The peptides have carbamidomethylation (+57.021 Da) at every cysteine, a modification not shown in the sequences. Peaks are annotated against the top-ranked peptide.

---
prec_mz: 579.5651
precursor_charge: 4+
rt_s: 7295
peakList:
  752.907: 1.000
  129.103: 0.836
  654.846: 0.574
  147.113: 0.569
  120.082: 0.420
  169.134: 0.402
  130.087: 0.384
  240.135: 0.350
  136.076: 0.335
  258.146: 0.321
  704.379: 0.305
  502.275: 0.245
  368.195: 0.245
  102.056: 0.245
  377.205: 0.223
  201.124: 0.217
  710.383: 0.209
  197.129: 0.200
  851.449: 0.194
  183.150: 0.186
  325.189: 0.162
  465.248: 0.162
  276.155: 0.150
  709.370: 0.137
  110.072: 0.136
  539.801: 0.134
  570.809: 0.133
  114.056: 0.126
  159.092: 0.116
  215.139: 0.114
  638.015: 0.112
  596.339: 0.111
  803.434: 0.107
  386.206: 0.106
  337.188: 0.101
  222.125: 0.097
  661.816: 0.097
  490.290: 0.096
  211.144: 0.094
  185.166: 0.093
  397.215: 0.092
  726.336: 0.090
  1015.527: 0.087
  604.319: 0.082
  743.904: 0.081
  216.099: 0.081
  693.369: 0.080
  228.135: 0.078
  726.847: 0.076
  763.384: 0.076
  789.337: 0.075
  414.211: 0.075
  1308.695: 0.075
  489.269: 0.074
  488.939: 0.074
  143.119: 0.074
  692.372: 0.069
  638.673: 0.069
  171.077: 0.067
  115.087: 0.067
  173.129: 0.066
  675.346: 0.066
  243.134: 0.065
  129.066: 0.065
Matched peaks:
a1 102.056
immonium F 120.082
internal GA 129.066
y1-H2O 129.103
y1-NH3 130.087
y1 147.113
internal PV-CO 169.134
internal VT-CO 173.129
internal PL-CO 183.150
internal PV 197.129
internal VT 201.124
internal PL 211.144
internal LT 215.139
internal NT 216.099
internal LN 228.135
b2-H2O 240.135
b2 258.146
y2 276.155
internal PLN 325.189
b4-H2O 368.195
y3 377.205
b4 386.206
b8-H2O 2+ 397.215
b5-H2O 465.248
y4 490.290
y13 3+ 502.275
y9 2+ 539.801
b6 596.339
y10 2+ 604.319
y11 2+ 654.846
b7-H2O 692.372
y12 2+ 704.379
b7 710.383
y13-H2O 2+ 743.904
y13 2+ 752.907
y14 2+ 803.434
y15-H2O 2+ 851.449
y11 1308.695
Likeliest peptide: EKGAPLNTPVTEDRFGILTEK
Match probability: 0.99
Modifications: none
Molecular formula: C102H167N27O34
Precursor mass error: +6.2 ppm
Share of listed intensity explained: 78%
Organism: Homo sapiens
Neutral mass: 2314.231 Da
Order not fixed by the main ion series: E1-K2, G3-A4, P5-L6, D13-I17

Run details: The sample material stems from Homo sapiens. The sample: method: Q Exactive, LC-MS/MS. The digesting enzyme was trypsin. Peptide fragmentation: HCD.